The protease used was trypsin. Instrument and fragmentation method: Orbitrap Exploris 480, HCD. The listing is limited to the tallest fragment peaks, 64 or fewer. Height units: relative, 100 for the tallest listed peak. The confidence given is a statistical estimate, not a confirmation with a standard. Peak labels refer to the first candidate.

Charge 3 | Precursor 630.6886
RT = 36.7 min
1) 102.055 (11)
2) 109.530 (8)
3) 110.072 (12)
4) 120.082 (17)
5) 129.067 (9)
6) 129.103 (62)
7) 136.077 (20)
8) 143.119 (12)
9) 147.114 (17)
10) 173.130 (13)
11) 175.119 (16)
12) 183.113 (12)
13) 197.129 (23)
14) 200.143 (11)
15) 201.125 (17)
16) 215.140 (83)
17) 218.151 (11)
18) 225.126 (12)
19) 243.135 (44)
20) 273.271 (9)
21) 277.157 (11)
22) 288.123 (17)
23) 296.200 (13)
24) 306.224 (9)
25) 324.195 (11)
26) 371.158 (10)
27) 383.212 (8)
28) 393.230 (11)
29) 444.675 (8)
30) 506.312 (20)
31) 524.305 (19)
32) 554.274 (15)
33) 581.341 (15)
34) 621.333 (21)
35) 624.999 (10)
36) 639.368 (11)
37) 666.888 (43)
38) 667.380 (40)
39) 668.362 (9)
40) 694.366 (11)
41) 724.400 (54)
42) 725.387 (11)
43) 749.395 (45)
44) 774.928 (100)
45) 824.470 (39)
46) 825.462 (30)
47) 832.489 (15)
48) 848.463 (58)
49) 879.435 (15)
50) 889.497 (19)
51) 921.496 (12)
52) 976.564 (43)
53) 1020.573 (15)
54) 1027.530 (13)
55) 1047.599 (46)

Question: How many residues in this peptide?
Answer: The peptide has 17 residues.

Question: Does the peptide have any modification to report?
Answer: No, none.

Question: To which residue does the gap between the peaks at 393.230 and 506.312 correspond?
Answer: It works out to 113.082, which fits leucine or isoleucine (L/I) (residue mass 113.084).

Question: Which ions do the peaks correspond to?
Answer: 175.119 -> y_1 | 393.230 -> y_3 | 506.312 -> y_4 | 621.333 -> y_5 | 749.395 -> y_6 | 848.463 -> y_7 | 976.564 -> y_8 | 1047.599 -> y_9 | 524.305 -> y_9^2+ | 666.888 -> y_12^2+ | 724.400 -> y_13^2+ | 774.928 -> y_14^2+ | 824.470 -> y_15^2+ | 243.135 -> b_2 | 225.126 -> b_2-H2O | 324.195 -> b_3-H2O | 102.055 -> a_1 | 215.140 -> a_2 | 624.999 -> parent-NH3^3+ | 173.130 -> int(VT-CO) | 183.113 -> int(VT-H2O) | 201.125 -> int(VT) | 288.123 -> int(TDA) | 120.082 -> imm(F)

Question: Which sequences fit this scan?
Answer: ELVTDATIAKVQDIFAR - confident

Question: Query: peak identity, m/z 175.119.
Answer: Ion: y_1. m/z: 175.119. Corresponds to the last residue (R), charge 1+.

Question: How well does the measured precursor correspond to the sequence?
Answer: Since the calculated m/z is 630.6826, the error works out to +9.6 ppm.